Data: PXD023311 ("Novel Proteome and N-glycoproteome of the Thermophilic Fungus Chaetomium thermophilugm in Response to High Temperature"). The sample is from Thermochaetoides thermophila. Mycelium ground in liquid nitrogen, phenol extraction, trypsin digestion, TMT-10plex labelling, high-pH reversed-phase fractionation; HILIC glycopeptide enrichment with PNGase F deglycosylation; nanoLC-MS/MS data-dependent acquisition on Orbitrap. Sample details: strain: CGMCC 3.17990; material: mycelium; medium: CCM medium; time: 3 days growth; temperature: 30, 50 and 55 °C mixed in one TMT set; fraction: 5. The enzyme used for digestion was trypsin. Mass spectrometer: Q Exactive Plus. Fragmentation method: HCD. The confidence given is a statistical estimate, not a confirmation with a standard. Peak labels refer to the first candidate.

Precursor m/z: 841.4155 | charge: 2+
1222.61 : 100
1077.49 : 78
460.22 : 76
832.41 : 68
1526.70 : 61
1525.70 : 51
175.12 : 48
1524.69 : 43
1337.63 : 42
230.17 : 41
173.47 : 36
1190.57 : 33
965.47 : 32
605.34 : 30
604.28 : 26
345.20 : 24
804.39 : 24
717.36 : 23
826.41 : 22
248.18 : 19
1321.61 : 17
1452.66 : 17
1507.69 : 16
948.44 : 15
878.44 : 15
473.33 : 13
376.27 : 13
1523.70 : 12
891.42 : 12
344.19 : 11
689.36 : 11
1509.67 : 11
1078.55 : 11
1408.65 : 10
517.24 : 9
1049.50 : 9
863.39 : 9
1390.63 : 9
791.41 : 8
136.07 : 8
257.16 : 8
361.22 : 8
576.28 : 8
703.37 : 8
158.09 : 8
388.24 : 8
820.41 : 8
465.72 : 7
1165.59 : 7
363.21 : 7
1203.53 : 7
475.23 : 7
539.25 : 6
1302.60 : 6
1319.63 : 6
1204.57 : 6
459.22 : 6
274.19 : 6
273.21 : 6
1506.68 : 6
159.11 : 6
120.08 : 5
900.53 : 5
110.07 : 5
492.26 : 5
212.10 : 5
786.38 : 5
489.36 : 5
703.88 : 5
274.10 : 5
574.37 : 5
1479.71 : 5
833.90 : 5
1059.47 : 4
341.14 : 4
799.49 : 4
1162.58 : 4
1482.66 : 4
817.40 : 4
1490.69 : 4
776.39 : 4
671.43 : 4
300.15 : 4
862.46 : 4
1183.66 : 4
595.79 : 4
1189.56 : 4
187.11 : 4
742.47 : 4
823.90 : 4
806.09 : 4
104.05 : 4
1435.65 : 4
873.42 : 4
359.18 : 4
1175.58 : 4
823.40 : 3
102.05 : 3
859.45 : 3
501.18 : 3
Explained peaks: {"102.05": "imm(E)", "104.05": "imm(M)", "158.09": "y1-NH3", "159.11": "internal-SV-CO", "175.12": "y1", "187.11": "internal-SV", "230.17": "whole tag", "257.16": "y2-NH3", "274.10": "internal-SGE", "274.19": "y2", "300.15": "internal-GEL", "344.19": "y3-NH3", "345.20": "b1", "361.22": "y3", "460.22": "b2", "475.23": "y4-NH3", "492.26": "y4", "517.24": "b3", "576.28": "a4", "604.28": "b4", "605.34": "y5", "689.36": "a5", "717.36": "b5", "776.39": "a6", "786.38": "b6-H2O", "791.41": "y7", "804.39": "b6", "832.41": "precursor-H2O^2", "873.42": "b7-H2O", "878.44": "y8", "891.42": "b7", "948.44": "b8", "965.47": "y9", "1049.50": "a9", "1059.47": "b9-H2O", "1077.49": "b9", "1078.55": "y10", "1162.58": "a10", "1165.59": "y11", "1190.57": "b10", "1222.61": "y12", "1319.63": "y13-H2O", "1321.61": "b11", "1337.63": "y13", "1390.63": "b12-H2O", "1408.65": "b12"}
Call: [TMT6plex]-DDGSLSSGELMSVR
P(correct): 99%
Modifications: a TMT 6/10/11-plex tag on the N-terminus
Elemental formula: C65[13C]4H117N18[15N]O27S
Monoisotopic mass: 1680.8192 Da
Explained intensity: 63%
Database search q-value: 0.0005
Protein match: Methyltransferase-like protein (CTHT_0042840, G0SAM8)
Taxon: Chaetomium thermophilum
Residues the ladder does not order: none